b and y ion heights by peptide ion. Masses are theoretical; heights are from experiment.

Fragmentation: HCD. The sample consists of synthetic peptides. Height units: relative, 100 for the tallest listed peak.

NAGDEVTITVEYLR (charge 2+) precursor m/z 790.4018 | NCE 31
<pre>
[175.119] 8 y1
[186.087] 30 b2
[243.109] 3 b3
[288.203] 4 y2
[358.136] 11 b4
[451.266] 11 y3
[487.178] 14 b5
[580.309] 13 y4
[586.247] 7 b6
[679.377] 13 y5
[687.294] 2 b7
[780.425] 57 y6
[893.509] 31 y7
[994.557] 100 y8
[1093.625] 35 y9
[1222.668] 17 y10
[1337.695] 12 y11
[1394.716] 31 y12
</pre>

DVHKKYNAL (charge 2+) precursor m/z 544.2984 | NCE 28
<pre>
[132.102] 2 y1
[203.139] 9 y2
[215.103] 5 b2
[352.162] 24 b3
[437.251] 100 y7++
[443.233] 8 b7++
[478.751] 35 b8++
[480.257] 9 b4
[486.785] 31 y8++
[608.352] 17 b5
[736.435] 32 y6
[771.415] 6 b6
[873.494] 16 y7
[885.458] 6 b7
</pre>

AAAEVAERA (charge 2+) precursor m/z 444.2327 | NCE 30
<pre>
[143.081] 60 b2
[214.119] 30 b3
[223.622] 2 y4++
[246.156] 8 y2
[273.156] 5 y5++
[343.161] 20 b4
[373.196] 6 y7++
[375.199] 17 y3
[442.230] 2 b5
[446.236] 83 y4
[545.304] 100 y5
[674.347] 64 y6
[745.384] 83 y7
[816.421] 8 y8
</pre>

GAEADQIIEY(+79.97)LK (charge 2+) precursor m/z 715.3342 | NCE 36
<pre>
[129.066] 53 b2
[147.113] 27 y1
[258.108] 44 b3
[260.197] 13 y2
[329.146] 10 b4
[444.173] 13 b5
[503.227] 55 y3
[572.231] 4 b6
[632.269] 48 y4
[685.315] 4 b7
[745.353] 100 y5
[858.437] 37 y6
[1101.523] 25 y8
[1172.560] 14 y9
</pre>

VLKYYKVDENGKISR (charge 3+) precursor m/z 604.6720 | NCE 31
<pre>
[175.119] 10 y1
[213.160] 16 b2
[252.169] 1 y4++
[262.151] 9 y2
[280.679] 6 y5++
[337.701] 10 y6++
[341.255] 4 b3
[375.235] 21 y3
[402.222] 10 y7++
[447.776] 1 b7++
[459.736] 9 y8++
[503.330] 6 y4
[504.318] 13 b4
[505.289] 3 b8++
[509.270] 11 y9++
[560.352] 20 y5
[573.317] 48 y10++
[654.849] 64 y11++
[655.343] 25 b11++
[667.381] 4 b5
[674.394] 16 y6
[736.381] 100 y12++
[795.476] 3 b6
[800.428] 81 y13++
[803.437] 18 y7
[856.970] 15 y14++
[894.545] 1 b7
[918.464] 36 y8
[1009.572] 2 b8
[1017.532] 34 y9
[1145.627] 12 y10
</pre>

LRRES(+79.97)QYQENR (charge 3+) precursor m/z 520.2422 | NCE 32
<pre>
[175.119] 26 y1
[213.650] 17 b3++
[278.172] 41 b4++
[289.162] 100 y2
[361.671] 16 b5++
[418.204] 41 y3
[426.294] 8 b3
[507.232] 21 b7++
[546.263] 82 y4
[571.261] 24 b8++
[635.782] 28 b9++
[692.804] 11 b10++
[709.326] 65 y5
[837.385] 50 y6
</pre>

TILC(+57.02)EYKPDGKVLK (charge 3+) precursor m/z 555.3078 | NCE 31
<pre>
[147.113] 9 y1
[215.139] 34 b2
[260.197] 8 y2
[328.223] 2 b3
[359.265] 3 y3
[378.734] 4 y7++
[442.782] 2 y8++
[524.313] 2 y9++
[544.382] 8 y5
[588.835] 7 y10++
[653.329] 1 b11++
[659.409] 2 y6
[668.850] 41 y11++
[725.392] 100 y12++
[756.461] 29 y7
[781.934] 4 y13++
[884.556] 3 y8
[1047.620] 4 y9
[1176.662] 3 y10
</pre>